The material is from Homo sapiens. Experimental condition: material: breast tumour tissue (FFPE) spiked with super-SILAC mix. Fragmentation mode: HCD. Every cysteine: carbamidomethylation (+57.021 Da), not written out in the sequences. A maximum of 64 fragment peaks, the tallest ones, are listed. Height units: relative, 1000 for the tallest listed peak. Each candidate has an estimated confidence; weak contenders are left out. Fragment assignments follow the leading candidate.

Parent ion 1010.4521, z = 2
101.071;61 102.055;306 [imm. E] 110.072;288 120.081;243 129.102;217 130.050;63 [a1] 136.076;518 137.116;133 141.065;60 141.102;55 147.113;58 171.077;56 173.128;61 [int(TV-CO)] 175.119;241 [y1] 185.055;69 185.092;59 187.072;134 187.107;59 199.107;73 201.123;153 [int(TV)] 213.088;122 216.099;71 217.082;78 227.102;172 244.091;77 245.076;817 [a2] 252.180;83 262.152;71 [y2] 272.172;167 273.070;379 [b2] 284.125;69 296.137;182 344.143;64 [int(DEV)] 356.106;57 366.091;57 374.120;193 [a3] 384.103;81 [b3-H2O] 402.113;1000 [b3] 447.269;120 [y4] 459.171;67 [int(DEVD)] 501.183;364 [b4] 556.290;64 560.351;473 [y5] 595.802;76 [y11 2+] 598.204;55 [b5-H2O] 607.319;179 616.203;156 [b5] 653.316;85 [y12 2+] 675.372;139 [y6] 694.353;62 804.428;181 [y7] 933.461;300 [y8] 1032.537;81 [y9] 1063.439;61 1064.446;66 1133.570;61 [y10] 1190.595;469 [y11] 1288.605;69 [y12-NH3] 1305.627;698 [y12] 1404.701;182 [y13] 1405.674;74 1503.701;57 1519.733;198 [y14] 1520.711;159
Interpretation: [+42.0106]-DDEVDVDGTVEEDLGKSR (almost certain, 99%)
Formula: C81H130N22O38; Calculated mass: 2018.8916 Da; Precursor error: -1.0 ppm; Protein match: Endoplasmin (HSP90B1, P14625); Residues: 22-39; Taxon: Homo sapiens; Neutral mass: 2018.890 Da; Order not shown by the fragments: D1-D2, G15-K16